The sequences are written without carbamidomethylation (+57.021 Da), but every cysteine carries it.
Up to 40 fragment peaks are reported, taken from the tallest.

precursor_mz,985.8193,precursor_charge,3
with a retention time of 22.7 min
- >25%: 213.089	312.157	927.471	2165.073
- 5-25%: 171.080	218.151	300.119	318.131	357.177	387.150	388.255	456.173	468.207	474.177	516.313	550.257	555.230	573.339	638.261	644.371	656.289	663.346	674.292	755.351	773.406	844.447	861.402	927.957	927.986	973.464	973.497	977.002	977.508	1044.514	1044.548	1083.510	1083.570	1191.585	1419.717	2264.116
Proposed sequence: STESSVTVPDVPSIHDLFAEAEAGGAGLAK [confident, 99%]
Mods: none
Calculated mass: 2954.4509 Da
Precursor error: -5.0 ppm
Share of listed intensity explained: 75%
Precursor neutral mass: 2954.436 Da
Residues the ladder does not order: S1-E3, S4-T7, P9-D10, P12-H15, D16-L17, G25-A26, G27-L28, A29-K30
Marked peaks: 171.08 b(2)-H2O+, 213.09 int. PD, 218.15 y(2)+, 300.12 b(3)-H2O+, 312.16 int. VPD, 318.13 b(3)+, 387.15 b(4)-H2O+, 388.26 y(4)+, 474.18 b(5)-H2O+, 516.31 y(6)+, 550.26 int. PSIHD, 573.34 y(7)+, 644.37 y(8)+, 663.35 int. PSIHDL, 674.29 b(7)-H2O+, 773.41 y(9)+, 844.45 y(10)+, 927.47 y(19)++, 927.96 y(19)++ M+1, 927.99 y(19)++ M+1, 973.50 y(11)+, 977.00 y(20)++, 977.51 y(20)++ M+1, 1044.55 y(12)+, 1191.59 y(13)+, 1419.72 y(15)+, 2165.07 y(22)+, 2264.12 y(23)+

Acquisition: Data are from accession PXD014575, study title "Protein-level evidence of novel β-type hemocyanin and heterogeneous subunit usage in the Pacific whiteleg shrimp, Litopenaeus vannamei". Taxonomy: Penaeus vannamei. The study asks whether hemocyanin isoforms predicted from the genome of the Pacific whiteleg shrimp, including a β-type subunit, are present as proteins, and how they are arranged in hexamer and dodecamer oligomers. Hemocyanin oligomer fractions from shrimp hemolymph were separated by size-exclusion HPLC, and each fraction was analysed by LC-MS/MS to identify its subunit isoforms. Recorded for this sample: material: hemolymph. The proteins underwent trypsin digestion. Instrument | TripleTOF 5600.